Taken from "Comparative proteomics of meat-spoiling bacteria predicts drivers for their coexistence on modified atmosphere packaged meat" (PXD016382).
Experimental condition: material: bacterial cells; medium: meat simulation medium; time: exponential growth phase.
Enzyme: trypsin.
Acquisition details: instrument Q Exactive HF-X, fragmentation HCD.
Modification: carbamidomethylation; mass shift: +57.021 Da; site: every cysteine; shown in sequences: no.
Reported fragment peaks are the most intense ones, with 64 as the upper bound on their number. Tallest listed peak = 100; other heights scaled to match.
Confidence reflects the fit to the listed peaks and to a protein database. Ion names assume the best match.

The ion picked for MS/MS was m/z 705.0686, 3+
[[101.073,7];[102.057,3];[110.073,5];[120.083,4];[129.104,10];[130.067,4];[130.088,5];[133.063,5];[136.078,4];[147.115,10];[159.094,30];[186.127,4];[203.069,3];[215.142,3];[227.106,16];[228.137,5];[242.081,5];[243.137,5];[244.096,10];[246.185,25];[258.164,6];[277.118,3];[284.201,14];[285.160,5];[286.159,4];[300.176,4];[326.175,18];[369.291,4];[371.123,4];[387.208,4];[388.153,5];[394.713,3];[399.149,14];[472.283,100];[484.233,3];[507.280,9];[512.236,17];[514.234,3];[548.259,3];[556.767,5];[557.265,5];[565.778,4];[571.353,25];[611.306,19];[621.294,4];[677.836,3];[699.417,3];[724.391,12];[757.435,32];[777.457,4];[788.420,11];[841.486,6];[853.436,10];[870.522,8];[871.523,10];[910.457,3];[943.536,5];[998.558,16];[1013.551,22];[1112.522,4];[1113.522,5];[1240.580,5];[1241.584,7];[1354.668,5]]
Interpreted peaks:
ion	m/z
y8	788.420
y8++	394.713
y10 +PI	998.558
y14++	699.417
y16++ +GV	777.457
y18++ +GA	841.486
y20++ +GF	943.536
b2 +LN	228.137
b3 +G	285.160
imm F	120.083
Match: LNGFGAGVLTGKPIPMGGSLAR
Estimated confidence: 90%
Other contenders: none found
Modifications: none
Calculated monoisotopic mass: 2112.1514 Da
Explained intensity: 10%
Bonds covered: 7 of 21
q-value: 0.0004
From protein: Glutamate dehydrogenase (gdhA, A0AAW9K6Q1)
Location: 187-208
Probable second peptide in the scan: TCHIVLEGSDQLWVPEVK [z=3] - y1 147.115, y2 246.185, b3 399.149, y4 472.283, b4 512.236, y5 571.353, b5 611.306, b6 724.391, y6 757.435, b7 853.436, y7 870.522, b8 910.457, b10 1112.522, b11 1240.580